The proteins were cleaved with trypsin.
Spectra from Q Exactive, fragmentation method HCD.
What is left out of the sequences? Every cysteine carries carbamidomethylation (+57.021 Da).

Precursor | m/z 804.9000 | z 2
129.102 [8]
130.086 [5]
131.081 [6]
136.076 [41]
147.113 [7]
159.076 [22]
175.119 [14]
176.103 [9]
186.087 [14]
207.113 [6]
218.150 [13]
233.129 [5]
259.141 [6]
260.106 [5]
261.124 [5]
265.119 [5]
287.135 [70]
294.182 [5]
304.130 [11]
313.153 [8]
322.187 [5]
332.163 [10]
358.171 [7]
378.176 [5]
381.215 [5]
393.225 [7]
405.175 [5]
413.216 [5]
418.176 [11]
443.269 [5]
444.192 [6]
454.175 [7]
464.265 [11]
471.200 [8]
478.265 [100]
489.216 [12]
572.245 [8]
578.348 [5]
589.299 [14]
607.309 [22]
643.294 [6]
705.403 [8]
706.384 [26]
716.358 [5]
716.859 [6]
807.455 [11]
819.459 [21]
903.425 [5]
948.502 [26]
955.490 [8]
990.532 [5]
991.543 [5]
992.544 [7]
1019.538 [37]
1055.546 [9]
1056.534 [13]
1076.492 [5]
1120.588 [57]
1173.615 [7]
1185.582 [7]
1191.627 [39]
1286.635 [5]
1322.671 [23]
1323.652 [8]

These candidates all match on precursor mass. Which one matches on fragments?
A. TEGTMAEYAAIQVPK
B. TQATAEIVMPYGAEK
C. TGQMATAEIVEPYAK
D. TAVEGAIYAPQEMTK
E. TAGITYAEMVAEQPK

C, TGQMATAEIVEPYAK. Matches (b and y ions) = 1 for A, 1 for B, 17 for C, 1 for D and 2 for E.

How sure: 0.99
Marked peaks:
129.102 y1-H2O
130.086 y1-NH3
131.081 a2
136.076 imm(Y)
147.113 y1
159.076 b2
186.087 internal GQ
218.150 y2
233.129 internal PY-CO
259.141 a3
260.106 internal QM
261.124 internal PY
287.135 b3
304.130 internal MAT
332.163 internal PYA
381.215 y3
418.176 b4
471.200 b5-H2O
478.265 y4
489.216 b5
572.245 b6-H2O
589.299 y5-H2O
607.309 y5
706.384 y6
716.859 y13-H2O(2+)
819.459 y7
903.425 b9
948.502 y8
1019.538 y9
1120.588 y10
1173.615 y11-H2O
1191.627 y11
1322.671 y12